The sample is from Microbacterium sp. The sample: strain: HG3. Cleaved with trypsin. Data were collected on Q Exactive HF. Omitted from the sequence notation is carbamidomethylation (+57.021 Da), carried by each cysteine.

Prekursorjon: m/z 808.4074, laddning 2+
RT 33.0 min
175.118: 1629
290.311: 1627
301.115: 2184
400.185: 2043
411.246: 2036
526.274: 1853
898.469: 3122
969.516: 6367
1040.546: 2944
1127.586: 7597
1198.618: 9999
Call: GSSSVASAASATIDHVR - 99%
Modifications: none | Chemical formula: C65H110N22O26 | Calculated mass: 1614.7962 Da | Precursor error: +2.5 ppm | Backbone bonds with an ion: 8 of 16 | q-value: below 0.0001 | Measured neutral mass: 1614.800 Da
Peak annotations:
ion	m/z
y(1)	175.12
b(4)-H2O	301.12
b(5)-H2O	400.19
y(3)	411.25
y(4)	526.27
y(8)	898.47
y(9)	969.52
y(10)	1040.55
y(11)	1127.59
y(12)	1198.62